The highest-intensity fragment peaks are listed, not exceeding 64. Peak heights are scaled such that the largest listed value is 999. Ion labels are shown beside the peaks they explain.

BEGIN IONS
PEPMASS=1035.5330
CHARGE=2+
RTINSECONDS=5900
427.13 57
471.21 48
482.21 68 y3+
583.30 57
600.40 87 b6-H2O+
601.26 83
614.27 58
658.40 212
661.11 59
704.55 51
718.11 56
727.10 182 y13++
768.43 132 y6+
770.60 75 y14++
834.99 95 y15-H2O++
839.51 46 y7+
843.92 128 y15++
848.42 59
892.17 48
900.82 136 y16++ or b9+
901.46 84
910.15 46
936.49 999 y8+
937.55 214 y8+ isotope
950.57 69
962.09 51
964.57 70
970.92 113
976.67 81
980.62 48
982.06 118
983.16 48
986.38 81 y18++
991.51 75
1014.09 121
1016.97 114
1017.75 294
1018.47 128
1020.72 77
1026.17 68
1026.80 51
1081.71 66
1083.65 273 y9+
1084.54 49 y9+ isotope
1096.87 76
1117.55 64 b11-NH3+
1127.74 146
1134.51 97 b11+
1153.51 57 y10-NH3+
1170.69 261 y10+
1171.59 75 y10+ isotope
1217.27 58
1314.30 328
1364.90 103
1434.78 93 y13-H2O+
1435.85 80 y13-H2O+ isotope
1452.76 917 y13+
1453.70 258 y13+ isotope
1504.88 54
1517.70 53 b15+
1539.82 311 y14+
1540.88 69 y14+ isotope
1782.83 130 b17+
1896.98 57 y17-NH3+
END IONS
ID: VGLNFSPGQSFPASQAH(+57.02)LR - 75%
Neutral mass: 2069.051 Da

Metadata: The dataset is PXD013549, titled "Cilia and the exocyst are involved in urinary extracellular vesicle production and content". Biological source: Canis lupus familiaris. Experimental condition: strain: MDCK; material: extracellular vesicles from conditioned medium; medium: MEM with 5% exosome-depleted FBS; extract: ultracentrifugation pellet, tryptic digest. Peptides were produced with trypsin as the protease. Instrument of acquisition: LTQ Orbitrap Elite. Low-resolution MS/MS; allow 0.5 m/z on fragment masses.